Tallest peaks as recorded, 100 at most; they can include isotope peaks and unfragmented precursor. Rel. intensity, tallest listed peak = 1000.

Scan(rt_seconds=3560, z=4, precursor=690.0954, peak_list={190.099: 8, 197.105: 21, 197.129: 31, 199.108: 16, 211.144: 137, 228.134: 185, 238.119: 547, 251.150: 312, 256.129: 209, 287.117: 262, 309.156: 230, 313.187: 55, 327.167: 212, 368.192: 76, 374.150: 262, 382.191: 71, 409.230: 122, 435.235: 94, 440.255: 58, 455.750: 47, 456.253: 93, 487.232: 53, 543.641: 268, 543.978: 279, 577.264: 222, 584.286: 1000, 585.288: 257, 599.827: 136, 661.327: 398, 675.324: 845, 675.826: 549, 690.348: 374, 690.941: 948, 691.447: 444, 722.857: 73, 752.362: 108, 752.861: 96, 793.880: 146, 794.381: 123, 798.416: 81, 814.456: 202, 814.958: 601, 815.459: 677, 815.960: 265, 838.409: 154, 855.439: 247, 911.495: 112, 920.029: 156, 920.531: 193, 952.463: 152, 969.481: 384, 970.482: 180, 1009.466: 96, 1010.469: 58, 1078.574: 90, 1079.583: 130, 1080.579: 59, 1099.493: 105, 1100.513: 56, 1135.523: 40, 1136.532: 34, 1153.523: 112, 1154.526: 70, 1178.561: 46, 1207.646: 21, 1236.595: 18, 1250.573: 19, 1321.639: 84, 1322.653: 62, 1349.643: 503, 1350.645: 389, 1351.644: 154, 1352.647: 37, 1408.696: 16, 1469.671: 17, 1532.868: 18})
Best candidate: LHMAQHYQSGPVPGTAINGTLPLSHM
ID confidence: 99%
Other contenders: none found
Molecular formula: C121H189N35O35S2
Calculated mass: 2756.3527 Da
Explained intensity: 57%
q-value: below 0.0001
Measured neutral mass: 2756.352 Da
Marked peaks:
int(PV)	197.129
int(LP)	211.144
int(IN)	228.134
int(PGT-H2O)	238.119
b2	251.150
int(PGT)	256.129
y2	287.117
int(PGTA)	327.167
y3	374.150
b3	382.191
int(PLSH)	435.235
y4	487.232
b10++	577.264
y5	584.286
y5 isotope	585.288
b12++	675.324
b12++ isotope	675.826
b14++	752.362
b14++ isotope	752.861
b15-H2O++	793.880
b15-H2O++ isotope	794.381
y7	798.416
b16++	838.409
y8	855.439
y9-NH3	952.463
y9	969.481
y9 isotope	970.482
b8	1009.466
b8 isotope	1010.469
b10	1153.523
b10 isotope	1154.526
b11	1250.573
a12	1321.639
a12 isotope	1322.653
b12	1349.643
b12 isotope	1350.645
b12 2nd isotope	1351.644
b12 3rd isotope	1352.647

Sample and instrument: Species: Mus musculus. The study asks how the Xist-binding protein SPEN mediates gene silencing during X-chromosome loss of activity in mouse embryos and embryonic stem cells. Proteomics after GFP-trap pull-down from nuclear extracts was used to identify protein partners of SPEN's SPOC domain. The sample: material: nuclear extract; extract: GFP-trap immunoprecipitate. The proteins were cleaved with trypsin. How were the spectra acquired? On Q Exactive HF-X, using HCD.